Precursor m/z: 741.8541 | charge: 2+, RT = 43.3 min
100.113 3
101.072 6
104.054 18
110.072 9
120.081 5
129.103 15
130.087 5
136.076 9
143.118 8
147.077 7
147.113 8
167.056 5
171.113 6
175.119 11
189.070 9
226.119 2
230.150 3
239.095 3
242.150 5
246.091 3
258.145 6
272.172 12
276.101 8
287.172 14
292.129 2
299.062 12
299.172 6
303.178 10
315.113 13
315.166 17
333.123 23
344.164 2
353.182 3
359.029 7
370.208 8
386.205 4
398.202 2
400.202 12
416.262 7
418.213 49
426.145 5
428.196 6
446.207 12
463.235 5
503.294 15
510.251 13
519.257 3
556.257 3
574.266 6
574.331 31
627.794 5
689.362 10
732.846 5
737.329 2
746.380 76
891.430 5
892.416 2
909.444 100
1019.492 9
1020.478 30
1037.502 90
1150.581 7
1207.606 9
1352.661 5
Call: MGSGIQYGDASLRQ
Match probability: 0.99
Modified residues: none
Matched intensity: 80%
Backbone bonds with an ion: 12 of 13
Protein: Ras-related protein Rab-4B (RAB4B, P61018)
Taxon: Homo sapiens
Fragment assignments:
| m/z | ion |
|---|---|
| 147.08 | y1 |
| 303.18 | y2 |
| 416.26 | y3 |
| 503.29 | y4 |
| 574.33 | y5 |
| 689.36 | y6 |
| 746.38 | y7 |
| 909.44 | y8 |
| 1037.50 | y9 |
| 519.26 | y9++ |
| 1150.58 | y10 |
| 1207.61 | y11 |
| 189.07 | b2 |
| 276.10 | b3 |
| 333.12 | b4 |
| 446.21 | b5 |
| 574.27 | b6 |
| 737.33 | b7 |
| 891.43 | y8-H2O |
| 892.42 | y8-NH3 |
| 1019.49 | y9-H2O |
| 1020.48 | y9-NH3 |
| 510.25 | y9-H2O++ |
| 315.11 | b4-H2O |
| 428.20 | b5-H2O |
| 556.26 | b6-H2O |
| 418.21 | a5 |
| 732.85 | parent-H2O++ |
| 143.12 | internal GI-CO |
| 171.11 | internal GI |
| 242.15 | internal IQ |
| 258.15 | internal SGI |
| 292.13 | internal QY |
| 299.17 | internal GIQ |
| 315.17 | internal GSGI |
| 386.21 | internal SGIQ |
| 101.07 | immonium Q |
| 104.05 | immonium M |
| 136.08 | immonium Y |

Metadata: Sample from Homo sapiens. Sample conditions: material: kidney tissue; method: LC-MS/MS, Q Exactive HF. Fragmentation | HCD.